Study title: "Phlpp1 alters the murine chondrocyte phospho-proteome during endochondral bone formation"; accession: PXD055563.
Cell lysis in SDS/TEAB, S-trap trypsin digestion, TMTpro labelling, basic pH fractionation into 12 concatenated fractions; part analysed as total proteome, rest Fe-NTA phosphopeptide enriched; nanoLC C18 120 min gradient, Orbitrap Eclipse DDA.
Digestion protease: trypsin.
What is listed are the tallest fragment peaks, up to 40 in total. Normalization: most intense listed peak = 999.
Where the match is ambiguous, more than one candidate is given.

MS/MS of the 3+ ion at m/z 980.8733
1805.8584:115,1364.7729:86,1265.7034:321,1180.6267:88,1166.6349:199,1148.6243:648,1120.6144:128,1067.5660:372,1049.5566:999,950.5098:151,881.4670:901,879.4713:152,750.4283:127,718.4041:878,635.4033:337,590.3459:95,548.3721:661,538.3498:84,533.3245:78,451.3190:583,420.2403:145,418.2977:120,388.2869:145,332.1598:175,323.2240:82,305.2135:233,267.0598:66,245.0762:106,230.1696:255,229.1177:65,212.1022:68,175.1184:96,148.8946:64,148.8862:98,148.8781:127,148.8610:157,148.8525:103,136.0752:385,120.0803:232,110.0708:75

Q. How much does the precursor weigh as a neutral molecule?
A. Using (m/z − 1.00728) × 3, the mass is 2939.598 Da.

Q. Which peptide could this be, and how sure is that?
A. [+304.2071]-DLGQYVSVVVLDEVGLAEDSPK[+304.2071]
Confidence in the match: confident, 99%

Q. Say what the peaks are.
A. {"451.3190": "y1 +K[+304.2071]", "548.3721": "y2 +P", "635.4033": "y3 +S", "750.4283": "y4 +D", "879.4713": "y5 +E", "950.5098": "y6 +A", "1120.6144": "y8 +GL", "420.2403": "b1 +[+304.2071]-D", "533.3245": "b2 +L", "590.3459": "b3 +G", "718.4041": "b4 +Q", "881.4670": "b5 +Y", "1067.5660": "b7 +VS", "1166.6349": "b8 +V", "1265.7034": "b9 +V", "1364.7729": "b10 +V", "1049.5566": "b7-H2O", "1148.6243": "b8-H2O", "229.1177": "LD internal", "245.0762": "DE internal", "136.0752": "Imm-Y", "305.2135": "tag ion"}

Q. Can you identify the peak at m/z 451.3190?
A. The peak at m/z 451.3190 is the ion y1, which here means the last residue (K), charge 1+.

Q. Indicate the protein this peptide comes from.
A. E3 ubiquitin-protein ligase RNF213 (Rnf213, E9Q555), residues 2794 to 2815.

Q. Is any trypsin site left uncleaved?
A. None present.

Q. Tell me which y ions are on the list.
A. y1, y2, y3, y4, y5, y6 and y8.